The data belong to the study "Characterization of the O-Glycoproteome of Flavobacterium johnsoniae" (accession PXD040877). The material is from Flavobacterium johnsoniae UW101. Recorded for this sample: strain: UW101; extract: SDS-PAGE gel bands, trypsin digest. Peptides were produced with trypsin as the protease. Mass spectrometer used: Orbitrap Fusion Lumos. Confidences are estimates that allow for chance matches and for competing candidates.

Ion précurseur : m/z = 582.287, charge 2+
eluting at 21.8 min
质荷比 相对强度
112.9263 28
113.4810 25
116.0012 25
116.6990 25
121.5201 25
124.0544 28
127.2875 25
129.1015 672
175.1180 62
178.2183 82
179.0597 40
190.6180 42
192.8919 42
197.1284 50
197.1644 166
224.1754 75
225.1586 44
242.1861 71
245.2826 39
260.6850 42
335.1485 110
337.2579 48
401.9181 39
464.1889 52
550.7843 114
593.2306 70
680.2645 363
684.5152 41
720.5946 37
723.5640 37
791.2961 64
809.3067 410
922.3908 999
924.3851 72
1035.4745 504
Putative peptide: KLLESEEC(+57.02)R, 99%
Calculated mass: 1162.5652 Da; Matched intensity: 63%; Bond coverage: 8 of 8; Order not shown by the fragments: none
Peak identities: 175.1180: y1 | 335.1485: y2 | 464.1889: y3 | 593.2306: y4 | 680.2645: y5 | 809.3067: y6 | 922.3908: y7 | 1035.4745: y8 | 242.1861: b2 | 791.2961: y6-H2O | 224.1754: b2-H2O | 225.1586: b2-NH3 | 337.2579: b3-H2O